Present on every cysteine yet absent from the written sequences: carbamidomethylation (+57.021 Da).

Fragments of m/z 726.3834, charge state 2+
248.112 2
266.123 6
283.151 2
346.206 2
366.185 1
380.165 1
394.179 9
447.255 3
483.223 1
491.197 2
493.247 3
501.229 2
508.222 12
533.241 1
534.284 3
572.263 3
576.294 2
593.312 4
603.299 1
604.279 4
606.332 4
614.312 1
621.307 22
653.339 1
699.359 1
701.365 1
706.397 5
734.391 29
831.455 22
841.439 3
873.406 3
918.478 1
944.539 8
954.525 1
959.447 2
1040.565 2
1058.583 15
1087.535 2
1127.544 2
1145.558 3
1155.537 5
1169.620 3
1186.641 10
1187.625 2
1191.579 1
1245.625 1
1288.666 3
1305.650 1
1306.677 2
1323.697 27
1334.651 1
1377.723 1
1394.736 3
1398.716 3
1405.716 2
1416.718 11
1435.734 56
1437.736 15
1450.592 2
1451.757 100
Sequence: GAHQNIIPSSTGAAK [99%]
Modified residues: none; Chemical formula: C61H102N20O21; Calculated monoisotopic mass: 1450.7528 Da; Share of listed intensity explained: 70%; Observed mass: 1450.752 Da
Assigned peaks:
  248.112 b3-H2O
  266.123 b3
  346.206 y4
  366.185 a4
  380.165 internal HQN
  394.179 b4
  447.255 y5
  491.197 b5-NH3
  493.247 internal HQNI
  501.229 internal PSSTGA
  508.222 b5
  534.284 y6
  593.312 a6
  603.299 b6-H2O
  604.279 b6-NH3
  621.307 b6
  706.397 a7
  734.391 b7
  831.455 b8
  918.478 b9
  944.539 y10
  1040.565 y11-H2O
  1058.583 y11
  1145.558 b12-H2O
  1169.620 y12-NH3
  1186.641 y12
  1305.650 b14
  1306.677 y13-NH3
  1323.697 y13
  1377.723 y14-NH3
  1394.736 y14
  1451.757 parent

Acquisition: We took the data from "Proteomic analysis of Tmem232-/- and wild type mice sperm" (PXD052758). Derived from Mus musculus. Recorded for this sample: material: sperm from caudal epididymis; time: 8 weeks old; multiplexed genotypes: Tmem232 knockout and wild type. Enzyme: trypsin. Instrument: timsTOF Pro. Fragment peaks have been charge-reduced to 1+ wherever their charge could be determined.